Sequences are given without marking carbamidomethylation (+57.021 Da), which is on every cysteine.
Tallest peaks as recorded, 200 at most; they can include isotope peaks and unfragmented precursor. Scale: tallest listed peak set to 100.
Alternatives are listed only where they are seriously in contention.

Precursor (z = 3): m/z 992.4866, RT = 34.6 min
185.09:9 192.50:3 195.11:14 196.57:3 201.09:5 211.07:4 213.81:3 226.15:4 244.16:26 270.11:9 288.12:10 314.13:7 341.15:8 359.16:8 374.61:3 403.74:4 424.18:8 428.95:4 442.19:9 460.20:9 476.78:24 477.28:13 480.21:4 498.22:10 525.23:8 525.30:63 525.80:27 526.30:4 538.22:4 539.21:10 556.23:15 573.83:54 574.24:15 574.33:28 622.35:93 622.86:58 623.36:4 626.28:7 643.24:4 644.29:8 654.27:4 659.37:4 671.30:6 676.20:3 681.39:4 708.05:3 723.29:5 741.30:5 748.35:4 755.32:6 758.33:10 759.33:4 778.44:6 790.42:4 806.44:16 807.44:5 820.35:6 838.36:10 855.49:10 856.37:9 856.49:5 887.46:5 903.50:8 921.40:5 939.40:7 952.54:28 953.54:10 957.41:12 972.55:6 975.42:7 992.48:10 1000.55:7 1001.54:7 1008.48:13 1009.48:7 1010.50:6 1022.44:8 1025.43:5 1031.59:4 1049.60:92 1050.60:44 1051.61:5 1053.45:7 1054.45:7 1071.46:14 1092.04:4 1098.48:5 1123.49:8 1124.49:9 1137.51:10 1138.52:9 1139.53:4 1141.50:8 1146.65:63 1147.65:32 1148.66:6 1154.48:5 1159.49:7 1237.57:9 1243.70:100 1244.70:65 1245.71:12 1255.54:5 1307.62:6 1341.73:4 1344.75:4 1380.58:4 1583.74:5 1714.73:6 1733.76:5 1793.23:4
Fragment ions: int. PS 185.09, int. PP 195.11, int. EA 201.09, y(2)-H2O 226.15, y(2) 244.16, b(3)-H2O 270.11, b(3) 288.12, int. PSE 314.13, b(4)-H2O 341.15, b(4) 359.16, b(5)-H2O 442.19, b(5) 460.20, y(9)^2+ 476.78, y(9)^2+ M+1 477.28, int. PSPSE 498.22, y(10)^2+ 525.30, y(10)^2+ M+1 525.80, y(10)^2+ M+2 526.30, b(6)-H2O 556.23, y(11)^2+ 573.83, b(6) 574.24, y(11)^2+ M+1 574.33, y(12)^2+ 622.35, y(12)^2+ M+1 622.86, y(12)^2+ M+2 623.36, b(7)-NH3 654.27, y(6) 659.37, b(7) 671.30, b(8)-NH3 741.30, b(8) 758.33, b(8) M+1 759.33, b(9)-NH3 838.36, y(8) 855.49, y(8) M+1 856.49, y(9) 952.54, y(9) M+1 953.54, parent^3+ 992.48, y(10)-H2O 1031.59, y(10) 1049.60, y(10) M+1 1050.60, y(10) M+2 1051.61, b(11)-H2O 1053.45, b(11)-H2O M+1 1054.45, b(11) 1071.46, y(11) 1146.65, y(11) M+1 1147.65, y(11) M+2 1148.66, y(12) 1243.70, y(12) M+1 1244.70, y(12) M+2 1245.71, b(13) 1255.54, y(13) 1344.75, b(18)-H2O 1714.73
Top candidate: ASEATNPSPSEPSSSTTTPPPPPVTSNLPK - very strong
PTMs: none | Chemical formula: C127H203N33O49 | Precursor error: -0.9 ppm | Explained intensity: 75% | Bonds covered: 16 of 29 | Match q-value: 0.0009 | Source protein: Large ribosomal subunit protein mL46 (CTHT_0026130, G0S6B2) | Protein positions: 71-100 | Species: Chaetomium thermophilum | Termini: one end was not made by the enzyme | Residues whose order the peaks leave open: A1-E3, P9-E11, P12-S13, S14-T17, P23-V24, T25-L28, P29-K30

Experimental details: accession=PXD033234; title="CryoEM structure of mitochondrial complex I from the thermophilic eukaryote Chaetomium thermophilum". The sample is from Thermochaetoides thermophila. Sample conditions: material: purified mitochondrial complex I. The digest was prepared with trypsin. Acquisition: HCD on Orbitrap Fusion Lumos.